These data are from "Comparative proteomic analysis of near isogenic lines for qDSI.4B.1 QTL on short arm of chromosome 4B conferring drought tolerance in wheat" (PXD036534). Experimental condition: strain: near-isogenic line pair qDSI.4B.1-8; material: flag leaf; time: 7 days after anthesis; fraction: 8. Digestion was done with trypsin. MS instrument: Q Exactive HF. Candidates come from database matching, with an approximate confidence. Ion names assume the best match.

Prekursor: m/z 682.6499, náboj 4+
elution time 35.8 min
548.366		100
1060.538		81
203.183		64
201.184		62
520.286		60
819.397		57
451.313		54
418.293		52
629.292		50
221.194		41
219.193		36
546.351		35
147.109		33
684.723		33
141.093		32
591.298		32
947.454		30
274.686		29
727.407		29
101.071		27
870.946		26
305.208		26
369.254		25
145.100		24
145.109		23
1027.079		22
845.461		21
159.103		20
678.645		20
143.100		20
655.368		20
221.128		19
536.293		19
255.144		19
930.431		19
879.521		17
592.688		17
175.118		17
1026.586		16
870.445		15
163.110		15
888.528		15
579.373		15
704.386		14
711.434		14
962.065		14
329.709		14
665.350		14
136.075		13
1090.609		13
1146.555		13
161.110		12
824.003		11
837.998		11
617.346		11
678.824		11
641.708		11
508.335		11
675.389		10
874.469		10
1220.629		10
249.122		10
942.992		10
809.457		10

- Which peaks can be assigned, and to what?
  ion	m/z
y2	548.366
y1	451.313
b13+++	684.723
y2++	274.686
b14+++	727.407
Q immonium	101.071
intact tag	305.208
b1++	369.254
b13++ isotope	1027.079
b11-H2O++	879.521
b11+++	592.688
b13++	1026.586
b11++	888.528
b7++	711.434
b12++	962.065
b14++	1090.609
b10++	837.998
b12+++	641.708

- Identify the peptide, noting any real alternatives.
  [iTRAQ8plex]-K[iTRAQ8plex]LVNSRDGPVTFEQPK[iTRAQ8plex] [firm, 99%]

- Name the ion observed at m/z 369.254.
  Ion b1++ is the peak at m/z 369.254: the first residue (K), charge 2+.

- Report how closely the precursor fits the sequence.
  The calculated value is m/z 682.6535, and the resulting error is -5.2 ppm.

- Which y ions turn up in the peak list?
  y1 and y2.